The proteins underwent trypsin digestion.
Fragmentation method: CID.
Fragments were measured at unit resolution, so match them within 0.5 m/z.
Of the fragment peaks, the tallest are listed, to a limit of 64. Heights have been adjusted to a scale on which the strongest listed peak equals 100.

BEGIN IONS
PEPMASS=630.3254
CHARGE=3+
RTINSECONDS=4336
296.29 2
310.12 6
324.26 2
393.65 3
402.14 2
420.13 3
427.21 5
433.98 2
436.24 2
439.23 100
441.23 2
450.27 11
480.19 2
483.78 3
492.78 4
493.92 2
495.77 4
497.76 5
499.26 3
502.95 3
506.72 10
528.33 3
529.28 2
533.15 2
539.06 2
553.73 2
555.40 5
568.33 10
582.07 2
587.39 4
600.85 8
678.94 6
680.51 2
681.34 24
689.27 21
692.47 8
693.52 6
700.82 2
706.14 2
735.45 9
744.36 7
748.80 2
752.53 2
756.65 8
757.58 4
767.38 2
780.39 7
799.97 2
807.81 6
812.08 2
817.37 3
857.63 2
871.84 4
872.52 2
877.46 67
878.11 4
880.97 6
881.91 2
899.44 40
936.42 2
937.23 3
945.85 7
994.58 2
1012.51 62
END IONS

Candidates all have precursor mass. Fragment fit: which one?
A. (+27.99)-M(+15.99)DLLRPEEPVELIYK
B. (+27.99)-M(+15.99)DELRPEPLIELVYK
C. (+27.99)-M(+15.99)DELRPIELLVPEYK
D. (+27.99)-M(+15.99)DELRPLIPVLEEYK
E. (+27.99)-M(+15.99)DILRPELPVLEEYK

Option: D; peptide: (+27.99)-M(+15.99)DELRPLIPVLEEYK. Totals of matched b and y ions: 7 for A, 15 for B, 16 for C, 22 for D and 15 for E.

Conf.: probable, 90%
Fragment ions:
- 310.12: y2
- 393.65: b6^2
- 402.14: b3-H2O
- 420.13: b3
- 439.23: y3
- 450.27: b7^2
- 495.77: y8^2
- 506.72: b8^2
- 533.15: b4
- 555.40: b9^2
- 568.33: y4
- 600.85: y10^2
- 678.94: y11^2
- 681.34: y5
- 689.27: b5
- 735.45: y12^2
- 780.39: y6
- 799.97: y13^2
- 877.46: y7
- 899.44: b7
- 1012.51: b8